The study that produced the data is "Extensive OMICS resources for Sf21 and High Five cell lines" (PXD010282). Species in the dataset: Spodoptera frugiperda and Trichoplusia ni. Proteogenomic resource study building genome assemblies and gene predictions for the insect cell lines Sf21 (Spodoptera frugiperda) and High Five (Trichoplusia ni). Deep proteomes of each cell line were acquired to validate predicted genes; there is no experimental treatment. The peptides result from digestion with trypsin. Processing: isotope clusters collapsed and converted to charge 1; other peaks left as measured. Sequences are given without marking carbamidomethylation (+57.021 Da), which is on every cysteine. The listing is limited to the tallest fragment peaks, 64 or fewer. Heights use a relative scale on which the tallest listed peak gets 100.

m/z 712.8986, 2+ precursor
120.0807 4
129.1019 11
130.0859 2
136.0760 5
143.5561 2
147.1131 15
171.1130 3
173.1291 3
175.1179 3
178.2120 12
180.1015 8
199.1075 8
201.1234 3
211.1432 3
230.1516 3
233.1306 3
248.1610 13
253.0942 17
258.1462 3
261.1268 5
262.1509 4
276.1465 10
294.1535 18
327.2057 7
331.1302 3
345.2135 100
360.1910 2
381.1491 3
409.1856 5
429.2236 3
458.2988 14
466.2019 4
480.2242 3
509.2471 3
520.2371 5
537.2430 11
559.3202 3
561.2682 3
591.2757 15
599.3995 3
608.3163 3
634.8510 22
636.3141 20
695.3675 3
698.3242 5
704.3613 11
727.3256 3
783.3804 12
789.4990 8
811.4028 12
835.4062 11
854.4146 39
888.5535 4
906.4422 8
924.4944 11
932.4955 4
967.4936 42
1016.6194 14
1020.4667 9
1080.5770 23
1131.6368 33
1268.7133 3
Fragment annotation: 345.2135 -> y3, 967.4936 -> b10, 854.4146 -> b9, 1131.6368 -> y11, 1080.5770 -> b11, 634.8510 -> y12++, 636.3141 -> b7, 294.1535 -> b3, 253.0942 -> int HD, 147.1131 -> y1, 458.2988 -> y4, 1016.6194 -> y10, 248.1610 -> y2, 783.3804 -> b8, 537.2430 -> b6, 129.1019 -> a2, 276.1465 -> b3-H2O, 199.1075 -> int PT, 789.4990 -> y7, 327.2057 -> y3-H2O, 409.1856 -> b4, 120.0807 -> immonium F, 888.5535 -> y8, 466.2019 -> b5, 509.2471 -> a6, 381.1491 -> int HDGA, 230.1516 -> y2-H2O, 608.3163 -> a7, 1268.7133 -> y12, 171.1130 -> int AV, 211.1432 -> int LP, 130.0859 -> y1-NH3
Candidate: GVHDGAVFALLPTK (very strong)
Monoisotopic mass: 1423.7823 Da
Error: +0.2 ppm
Cleavages seen: 12 of 13
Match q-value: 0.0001
Species: Trichoplusia ni